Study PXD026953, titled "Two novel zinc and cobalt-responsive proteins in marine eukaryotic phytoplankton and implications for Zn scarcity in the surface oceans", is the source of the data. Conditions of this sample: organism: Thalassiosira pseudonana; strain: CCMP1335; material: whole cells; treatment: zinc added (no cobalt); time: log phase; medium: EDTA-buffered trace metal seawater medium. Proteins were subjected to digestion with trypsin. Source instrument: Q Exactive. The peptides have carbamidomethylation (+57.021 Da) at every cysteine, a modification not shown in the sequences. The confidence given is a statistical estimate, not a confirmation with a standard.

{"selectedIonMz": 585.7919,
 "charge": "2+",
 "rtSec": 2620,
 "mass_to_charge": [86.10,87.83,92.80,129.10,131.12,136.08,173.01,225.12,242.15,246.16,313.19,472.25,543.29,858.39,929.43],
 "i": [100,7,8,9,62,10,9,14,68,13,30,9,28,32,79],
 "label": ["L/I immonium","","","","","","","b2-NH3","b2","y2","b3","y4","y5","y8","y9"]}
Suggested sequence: LQAAEDAPEAR
Est. probability: 99%
Modifications: none
Elemental formula: C48H79N15O19
Explained intensity: 78%
From protein: Peptidase M16C associated domain-containing protein (THAPSDRAFT_22863, B8C3L2)
Position in protein: 679-689
Measured neutral mass: 1169.569 Da
Stretches of unproven order: L1-Q2, A4-D6, P8-E9, A10-R11